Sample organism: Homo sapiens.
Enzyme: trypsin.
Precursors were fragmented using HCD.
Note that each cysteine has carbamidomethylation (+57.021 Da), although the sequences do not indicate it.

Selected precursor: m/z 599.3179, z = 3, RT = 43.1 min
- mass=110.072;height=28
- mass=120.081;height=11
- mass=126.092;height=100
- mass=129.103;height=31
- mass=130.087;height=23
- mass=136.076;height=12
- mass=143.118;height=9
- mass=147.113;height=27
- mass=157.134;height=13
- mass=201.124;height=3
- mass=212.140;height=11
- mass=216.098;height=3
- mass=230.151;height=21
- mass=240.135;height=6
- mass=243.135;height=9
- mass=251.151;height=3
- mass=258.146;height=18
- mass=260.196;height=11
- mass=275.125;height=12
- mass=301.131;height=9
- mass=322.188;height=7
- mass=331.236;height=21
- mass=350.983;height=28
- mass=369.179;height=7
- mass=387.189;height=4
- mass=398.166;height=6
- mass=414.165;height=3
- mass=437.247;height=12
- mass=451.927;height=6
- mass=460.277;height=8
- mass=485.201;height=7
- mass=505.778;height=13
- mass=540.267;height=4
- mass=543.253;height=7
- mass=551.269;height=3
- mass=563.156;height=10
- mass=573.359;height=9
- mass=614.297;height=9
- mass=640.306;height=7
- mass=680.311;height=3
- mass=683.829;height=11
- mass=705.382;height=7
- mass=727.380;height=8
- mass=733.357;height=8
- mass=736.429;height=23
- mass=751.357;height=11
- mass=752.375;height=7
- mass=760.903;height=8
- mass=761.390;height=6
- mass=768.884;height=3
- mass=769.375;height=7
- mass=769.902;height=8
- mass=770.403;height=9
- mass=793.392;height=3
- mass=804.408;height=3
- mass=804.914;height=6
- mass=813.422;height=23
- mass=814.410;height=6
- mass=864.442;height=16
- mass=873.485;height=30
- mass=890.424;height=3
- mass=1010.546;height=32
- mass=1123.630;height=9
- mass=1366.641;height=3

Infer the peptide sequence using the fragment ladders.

A precursor at m/z 599.3179 with charge 3+ means a neutral mass of 1794.932 Da.

y ions, from the C-terminus, starting at water plus a proton (19.018):
y1 147.113: +128.095 = K
y2 260.196: +113.083 = L/I
y3 331.236: +71.040 = A
y4 460.277: +129.041 = E
y5 573.359: +113.082 = L/I
y6 736.429: +163.070 = Y
y7 873.485: +137.056 = H
y8 1010.546: +137.061 = H
y9 1123.630: +113.084 = L/I
Whole peptide (MH+) minus the last y ion: 672.31 = residues not identified by this step

The b ladder begins at 1.007 (a proton) and is read from the N-terminus:
b2 258.146: +257.139 = a gap (could be E + K, or R + T, in either order)
b3 387.189: +129.043 = E

From b 387.189, y 1123.630 and the neutral mass: 286.13 = residues not identified by this step

That gives {257.139}E{286.13}LHHYLEALK; these steps do not settle the rest. L is written for L/I.

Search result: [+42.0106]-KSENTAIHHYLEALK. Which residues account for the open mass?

257.139 Da is [+42.0106]-KS, whose residues add up to 257.138.
286.13 Da is NTA, whose residues add up to 286.128.
Total: 1794.926 Da calculated, 1794.932 Da from the precursor.

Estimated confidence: very strong
What each peak is: 110.072 = imm. H | 129.103 = y1-18 | 130.087 = y1-17 | 136.076 = imm. Y | 143.118 = a1 | 147.113 = y1 | 216.098 = internal NT | 230.151 = a2 | 240.135 = b2-18 | 243.135 = internal LE | 251.151 = internal IH | 258.146 = b2 | 260.196 = y2 | 275.125 = internal HH | 301.131 = internal HY | 322.188 = internal AIH | 331.236 = y3 | 369.179 = b3-18 | 387.189 = b3 | 437.247 = y7^2+ | 460.277 = y4 | 505.778 = y8^2+ | 573.359 = y5 | 705.382 = y12^2+ | 733.357 = b12^2+ | 736.429 = y6 | 760.903 = y13-18^2+ | 761.390 = y13-17^2+ | 768.884 = b13^2+ | 769.375 = b7-17 | 769.902 = y13^2+ | 770.403 = y13^2+ isotope | 804.408 = y14-18^2+ | 804.914 = y14-17^2+ | 813.422 = y14^2+ | 873.485 = y7 | 1010.546 = y8 | 1123.630 = y9